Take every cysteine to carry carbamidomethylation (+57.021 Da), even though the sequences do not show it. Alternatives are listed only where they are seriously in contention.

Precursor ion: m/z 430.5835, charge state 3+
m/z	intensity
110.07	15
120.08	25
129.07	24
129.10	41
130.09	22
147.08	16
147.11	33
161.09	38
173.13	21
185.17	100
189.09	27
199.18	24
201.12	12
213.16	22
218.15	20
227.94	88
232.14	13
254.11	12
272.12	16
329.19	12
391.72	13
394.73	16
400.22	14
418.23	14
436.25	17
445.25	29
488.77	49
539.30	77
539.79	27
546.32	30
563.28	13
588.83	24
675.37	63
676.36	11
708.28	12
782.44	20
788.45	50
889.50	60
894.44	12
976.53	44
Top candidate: IVTSTLEKEAAK (confidence 0.99)
Modified residues: none; Elemental formula: C56H100N14O20; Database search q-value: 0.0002; Order not shown by the fragments: E9-A10
Fragment matches:
y1-H2O 129.10
y1-NH3 130.09
y1 147.11
int(TS-CO) 161.09
a2 185.17
int(TS) 189.09
y2-NH3 201.12
b2 213.16
y2 218.15
int(EAA-H2O) 254.11
int(EAA) 272.12
y7++ 394.73
y4-H2O 400.22
y4 418.23
y8-H2O++ 436.25
y8++ 445.25
y9++ 488.77
y10++ 539.30
y5 546.32
y11++ 588.83
y6 675.37
y7 788.45
y8 889.50
y9 976.53

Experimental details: The study's record names Mus musculus and Heterocephalus glaber. Sample details: extract: in-gel tryptic digest. Peptides were produced with trypsin as the protease. Peptides were fragmented with HCD and the spectra were recorded on Orbitrap Exploris 480.